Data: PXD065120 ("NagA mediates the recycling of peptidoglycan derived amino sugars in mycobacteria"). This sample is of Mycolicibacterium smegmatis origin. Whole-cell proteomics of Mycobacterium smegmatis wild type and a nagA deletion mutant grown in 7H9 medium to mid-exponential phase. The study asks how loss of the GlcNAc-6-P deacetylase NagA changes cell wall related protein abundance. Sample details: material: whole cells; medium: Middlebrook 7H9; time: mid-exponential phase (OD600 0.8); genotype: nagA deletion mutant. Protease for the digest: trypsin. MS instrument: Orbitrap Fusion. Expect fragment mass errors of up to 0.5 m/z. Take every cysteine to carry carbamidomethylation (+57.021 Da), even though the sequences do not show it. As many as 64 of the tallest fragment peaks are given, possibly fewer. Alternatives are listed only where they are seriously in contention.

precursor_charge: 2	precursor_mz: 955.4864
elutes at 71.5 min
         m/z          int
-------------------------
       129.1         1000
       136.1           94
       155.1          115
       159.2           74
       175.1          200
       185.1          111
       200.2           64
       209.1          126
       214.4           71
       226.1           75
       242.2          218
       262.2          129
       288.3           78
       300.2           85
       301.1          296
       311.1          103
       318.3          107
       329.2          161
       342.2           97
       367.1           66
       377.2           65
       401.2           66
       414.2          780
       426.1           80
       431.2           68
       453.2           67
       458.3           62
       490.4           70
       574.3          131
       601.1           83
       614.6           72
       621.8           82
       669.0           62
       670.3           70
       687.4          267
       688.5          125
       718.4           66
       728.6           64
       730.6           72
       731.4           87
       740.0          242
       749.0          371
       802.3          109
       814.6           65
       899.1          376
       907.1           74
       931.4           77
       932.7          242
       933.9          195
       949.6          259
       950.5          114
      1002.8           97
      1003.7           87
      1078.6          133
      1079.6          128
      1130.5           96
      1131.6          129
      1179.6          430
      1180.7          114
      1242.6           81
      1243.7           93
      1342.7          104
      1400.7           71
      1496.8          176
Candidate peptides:
1. LKGDPGYTEFDISQALR: near certain, 99%
Chemical formula: C85H132N22O28; Precursor mass error: +0.1 ppm; Share of listed intensity explained: 48%; Bonds covered: 12 of 16; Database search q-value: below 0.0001; Precursor neutral mass: 1908.958 Da; Order taken from the database: G3-D4, P5-G6, S13-A15
Marked peaks: immonium Y = 136.1, y1 = 175.1, b2 = 242.2, y2 = 288.3, y3-NH3 = 342.2, b4 = 414.2, y5 = 574.3, b12++ = 669.0, y6-NH3 = 670.3, y6 = 687.4, y6 13C = 688.5, b7 = 731.4, y13-H2O++ = 740.0, y13++ = 749.0, y7 = 802.3, y16++ = 899.1, y8 = 949.6, y8 13C = 950.5, y9 = 1078.6, y10 = 1179.6, y10 13C = 1180.7, y11 = 1342.7, y13 = 1496.8